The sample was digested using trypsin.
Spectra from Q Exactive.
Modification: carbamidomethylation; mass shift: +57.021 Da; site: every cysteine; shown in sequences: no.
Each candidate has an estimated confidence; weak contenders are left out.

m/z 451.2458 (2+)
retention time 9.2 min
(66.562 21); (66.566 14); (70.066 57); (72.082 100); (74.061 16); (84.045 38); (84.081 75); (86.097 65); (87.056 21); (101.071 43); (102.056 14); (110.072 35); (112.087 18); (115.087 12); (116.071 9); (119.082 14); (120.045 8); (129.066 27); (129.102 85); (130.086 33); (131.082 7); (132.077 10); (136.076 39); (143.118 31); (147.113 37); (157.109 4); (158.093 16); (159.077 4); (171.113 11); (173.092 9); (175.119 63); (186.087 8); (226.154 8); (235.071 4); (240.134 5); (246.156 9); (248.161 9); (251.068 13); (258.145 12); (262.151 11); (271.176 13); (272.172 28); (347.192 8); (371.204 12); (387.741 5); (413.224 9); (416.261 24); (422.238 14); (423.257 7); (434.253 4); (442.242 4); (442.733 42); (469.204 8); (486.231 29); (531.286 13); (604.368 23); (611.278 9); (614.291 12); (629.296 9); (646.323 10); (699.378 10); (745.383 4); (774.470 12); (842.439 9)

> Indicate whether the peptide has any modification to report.
Yes, it bears deamidation on N4.

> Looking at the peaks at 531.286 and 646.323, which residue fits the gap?
The residue matching the gap of 115.037 is aspartate (D), residue mass 115.027.

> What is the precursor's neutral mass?
With 1.00728 as the proton mass, (m/z − 1.00728) × 2 = 900.477 Da.

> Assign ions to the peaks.
y(1) +R 175.119, y(3) +QL 416.261, y(4) +N(+0.98) 531.286, y(5) +D 646.323, y(6) +V 745.383, b(3) +RVD 371.204, b(4) +N(+0.98) 486.231, b(5) +Q 614.291, y(1)-H2O 157.109, y(1)-NH3 158.093, y(2)-NH3 271.176, y(5)-NH3 629.296, b(4)-NH3 469.204, precursor-H2O²⁺ 442.242, precursor-NH3²⁺ 442.733, immonium V 72.082, immonium Q-NH3 84.045, immonium L/I 86.097, immonium Q 101.071, immonium R-NH3 112.087

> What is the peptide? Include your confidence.
RVDN(+0.98)QLR
Confidence in the match: 99%
Not ruled out: none close

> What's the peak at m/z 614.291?
You are looking at b(5) at m/z 614.291, which corresponds to the first 5 residues (RVDNQ), charge 1+.

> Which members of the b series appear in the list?
b3, b4 and b5.

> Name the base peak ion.
At m/z 72.082 the ion is immonium V, which denotes the immonium ion of valine.